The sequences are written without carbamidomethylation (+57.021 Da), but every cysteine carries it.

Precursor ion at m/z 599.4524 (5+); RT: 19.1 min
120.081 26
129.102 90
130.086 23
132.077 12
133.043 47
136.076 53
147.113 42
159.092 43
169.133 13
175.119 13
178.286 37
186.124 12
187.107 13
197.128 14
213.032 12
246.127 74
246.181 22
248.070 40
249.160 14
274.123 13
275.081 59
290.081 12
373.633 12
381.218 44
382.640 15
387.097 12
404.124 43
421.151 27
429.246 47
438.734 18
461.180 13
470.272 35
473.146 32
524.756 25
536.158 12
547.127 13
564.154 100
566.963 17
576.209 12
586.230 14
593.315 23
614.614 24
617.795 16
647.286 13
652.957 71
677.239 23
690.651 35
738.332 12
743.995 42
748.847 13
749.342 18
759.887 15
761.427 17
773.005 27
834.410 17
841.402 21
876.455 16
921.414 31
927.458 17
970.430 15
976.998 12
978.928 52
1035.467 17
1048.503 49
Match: NCECLSCIDCGKDFWGDDYKSHVK (confident)
Modifications: only the fixed ones; Share of listed intensity explained: 76%; Bond coverage: 17 of 23; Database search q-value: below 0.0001; Source protein: Cell growth-regulating nucleolar protein (Lyar, Q08288); Location: 27-50; Taxon: Mus musculus; Residues whose order the peaks leave open: N1-C2, G11-K12, D13-F14, G16-D17, Y19-K20, S21-H22
Interpreted peaks:
120.081 26 immonium F
129.102 90 y(1)-H2O
130.086 23 y(1)-NH3
132.077 12 n/a
133.043 47 immonium C(cam)
136.076 53 immonium Y
147.113 42 y(1)
159.092 43 immonium W
169.133 13 n/a
175.119 13 n/a
178.286 37 n/a
186.124 12 int GK
187.107 13 n/a
197.128 14 n/a
213.032 12 n/a
246.127 74 int CL-CO
246.181 22 y(2)
248.070 40 int SC
249.160 14 n/a
274.123 13 int CL
275.081 59 b(2)
290.081 12 int CE
373.633 12 n/a
381.218 44 y(6)^2
382.640 15 n/a
387.097 12 b(3)-NH3
404.124 43 b(3)
421.151 27 n/a
429.246 47 n/a
438.734 18 y(7)^2
461.180 13 int DCGK
470.272 35 y(4)
473.146 32 n/a
524.756 25 y(9)^2
536.158 12 a(4)
547.127 13 b(4)-NH3
564.154 100 b(4)
566.963 17 n/a
576.209 12 n/a
586.230 14 n/a
593.315 23 n/a
614.614 24 y(15)^3
617.795 16 y(10)^2
647.286 13 n/a
652.957 71 y(16)^3
677.239 23 b(5)
690.651 35 y(17)^3
738.332 12 n/a
743.995 42 y(18)^3
748.847 13 y(12)^2
749.342 18 y(12)^2 isotope
759.887 15 n/a
761.427 17 y(6)
773.005 27 y(19)^3
834.410 17 n/a
841.402 21 y(14)^2
876.455 16 y(7)
921.414 31 y(15)^2
927.458 17 n/a
970.430 15 n/a
976.998 12 n/a
978.928 52 y(16)^2
1035.467 17 y(17)^2
1048.503 49 y(9)

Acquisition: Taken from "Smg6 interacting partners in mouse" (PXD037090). The analysed material came from Mus musculus. Sample conditions: material: chromatoid body from testis; genotype: control (Smg6 floxed, Ngn3-Cre negative); extract: DDX4 immunoprecipitation (chromatoid body isolation). Proteolytic enzyme: trypsin. Instrument: LTQ Orbitrap Elite, HCD.